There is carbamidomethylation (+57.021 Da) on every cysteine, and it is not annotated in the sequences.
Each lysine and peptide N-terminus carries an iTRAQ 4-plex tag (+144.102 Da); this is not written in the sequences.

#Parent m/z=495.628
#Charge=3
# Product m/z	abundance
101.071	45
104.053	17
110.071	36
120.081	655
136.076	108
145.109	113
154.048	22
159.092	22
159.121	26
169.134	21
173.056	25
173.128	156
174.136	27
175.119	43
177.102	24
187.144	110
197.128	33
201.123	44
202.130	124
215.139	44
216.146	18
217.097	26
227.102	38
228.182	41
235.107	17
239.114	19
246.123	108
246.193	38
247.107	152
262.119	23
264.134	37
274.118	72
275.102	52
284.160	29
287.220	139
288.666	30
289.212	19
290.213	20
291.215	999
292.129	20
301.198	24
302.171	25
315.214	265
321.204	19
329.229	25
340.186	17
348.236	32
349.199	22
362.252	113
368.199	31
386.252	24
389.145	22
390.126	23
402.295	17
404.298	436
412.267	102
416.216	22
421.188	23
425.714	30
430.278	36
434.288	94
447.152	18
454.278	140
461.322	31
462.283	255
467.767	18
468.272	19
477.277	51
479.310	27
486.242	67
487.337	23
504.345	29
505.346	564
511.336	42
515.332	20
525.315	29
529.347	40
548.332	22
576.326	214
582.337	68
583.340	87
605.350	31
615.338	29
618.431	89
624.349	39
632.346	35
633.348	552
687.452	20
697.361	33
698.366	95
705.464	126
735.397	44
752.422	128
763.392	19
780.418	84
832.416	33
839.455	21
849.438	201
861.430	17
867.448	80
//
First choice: GIFNGFSITLK
Assignment confidence: secure, 99%
Theoretical neutral mass: 1483.8642 Da; Bonds covered: 10 of 10; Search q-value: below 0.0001; Precursor neutral mass: 1483.862 Da
What each peak is: 120.08 (imm(F)), 145.11 (cleaved tag), 173.13 (SI-CO internal), 174.14 (a1), 187.14 (IT-CO internal), 197.13 (IT-H2O internal), 201.12 (SI internal), 202.13 (b1), 215.14 (IT internal), 217.10 (FS-H2O internal), 235.11 (FS internal), 262.12 (FN internal), 274.12 (GFS-H2O internal), 284.16 (SIT-H2O internal), 287.22 (a2), 291.22 (y1), 292.13 (GFS internal), 302.17 (SIT internal), 315.21 (b2), 404.30 (y2), 434.29 (a3), 462.28 (b3), 487.34 (y3-H2O), 505.35 (y3), 548.33 (a4), 576.33 (b4), 605.35 (a5), 615.34 (b5-H2O), 618.43 (y4), 633.35 (b5), 687.45 (y5-H2O), 705.46 (y5), 752.42 (a6), 763.39 (b6-NH3), 780.42 (b6), 839.46 (a7), 849.44 (b7-H2O), 867.45 (b7)

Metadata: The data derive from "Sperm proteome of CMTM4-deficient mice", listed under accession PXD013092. Sample organism: Mus musculus. The sample: material: sperm; itraq mix: Cmtm4 knockout and wild type. Digestion: trypsin. Instrument | Q Exactive.